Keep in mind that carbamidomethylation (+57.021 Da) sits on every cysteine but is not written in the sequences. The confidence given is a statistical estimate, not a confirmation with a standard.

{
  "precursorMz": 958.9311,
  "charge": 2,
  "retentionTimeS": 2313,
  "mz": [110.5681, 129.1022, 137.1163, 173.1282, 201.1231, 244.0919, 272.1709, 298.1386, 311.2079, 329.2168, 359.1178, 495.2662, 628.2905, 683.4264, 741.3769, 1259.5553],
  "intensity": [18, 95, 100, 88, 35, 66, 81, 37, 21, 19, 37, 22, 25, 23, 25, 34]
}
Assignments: {"628.29": "y5", "741.38": "y6 +I", "1259.56": "y10", "201.12": "b2 +TV", "137.12": "y1-H2O", "495.27": "y4-H2O", "298.14": "b3-NH3", "173.13": "a2", "359.12": "NED internal"}
Peptide candidates:
#1 TVNEDVEEMEIDEQTK(+8.01) | 90%
Modifications: a heavy SILAC label on K16 | Elemental formula: C71[13C]6H125N17[15N]2O35S | Mass error: +1.5 ppm

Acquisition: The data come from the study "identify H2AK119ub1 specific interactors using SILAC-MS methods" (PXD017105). The sample comes from Homo sapiens. The peptides come from proteins digested with trypsin. Instrument = Q Exactive; fragmentation = HCD.